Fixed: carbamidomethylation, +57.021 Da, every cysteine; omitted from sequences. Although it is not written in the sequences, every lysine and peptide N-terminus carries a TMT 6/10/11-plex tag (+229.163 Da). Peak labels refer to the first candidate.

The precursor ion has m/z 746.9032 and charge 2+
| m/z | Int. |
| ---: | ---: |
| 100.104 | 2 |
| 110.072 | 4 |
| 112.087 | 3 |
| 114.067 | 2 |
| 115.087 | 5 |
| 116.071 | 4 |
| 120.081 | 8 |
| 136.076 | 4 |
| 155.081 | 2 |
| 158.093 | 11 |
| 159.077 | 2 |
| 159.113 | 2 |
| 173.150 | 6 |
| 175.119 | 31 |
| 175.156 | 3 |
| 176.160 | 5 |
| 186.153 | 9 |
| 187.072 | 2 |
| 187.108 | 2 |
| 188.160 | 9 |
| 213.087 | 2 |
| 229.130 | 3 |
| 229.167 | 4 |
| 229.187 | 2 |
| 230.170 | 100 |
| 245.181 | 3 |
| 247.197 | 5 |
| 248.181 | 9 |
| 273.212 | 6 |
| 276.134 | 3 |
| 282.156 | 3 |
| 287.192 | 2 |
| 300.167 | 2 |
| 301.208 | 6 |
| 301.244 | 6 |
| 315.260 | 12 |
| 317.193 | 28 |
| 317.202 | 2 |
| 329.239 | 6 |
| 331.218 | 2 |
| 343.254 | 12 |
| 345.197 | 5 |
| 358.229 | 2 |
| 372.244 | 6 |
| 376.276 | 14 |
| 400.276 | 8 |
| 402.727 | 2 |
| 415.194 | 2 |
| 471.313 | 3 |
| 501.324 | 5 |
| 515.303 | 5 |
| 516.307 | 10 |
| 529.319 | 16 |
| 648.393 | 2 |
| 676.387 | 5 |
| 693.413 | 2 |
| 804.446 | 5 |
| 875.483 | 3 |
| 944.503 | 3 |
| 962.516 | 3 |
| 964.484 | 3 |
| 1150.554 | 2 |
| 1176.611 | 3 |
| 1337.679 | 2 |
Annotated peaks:
y1	175.12
y3	317.19
y9	964.48
y11	1150.55
b1	343.25
b2	400.28
b3	529.32
b4	676.39
b5	804.45
b6	875.48
b7	962.52
b9	1176.61
y1-NH3	158.09
y2-NH3	229.13
y3-NH3	300.17
y4-NH3	415.19
b7-H2O	944.50
a1	315.26
a3	501.32
a4	648.39
imm R-NH3	112.09
imm F	120.08
whole tag	230.17
Ranked matches:
1. LGEFQASVDAAR, 99%
Mods: only the fixed ones; Chemical formula: C62[13C]4H106N17[15N]O21; Error: +2.3 ppm; Explained intensity: 61%; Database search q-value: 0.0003

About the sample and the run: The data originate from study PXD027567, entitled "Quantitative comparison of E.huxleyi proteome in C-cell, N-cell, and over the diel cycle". Source species: Emiliania huxleyi. Quantitative TMT proteomics of whole-cell Emiliania huxleyi proteome over a 24 hour light/dark cycle, and comparing calcifying C-cells with non-calcifying N-cells. The design samples time points across the diel cycle. Proteolysis was carried out with trypsin. MS/MS on Q Exactive HF, fragmentation by HCD.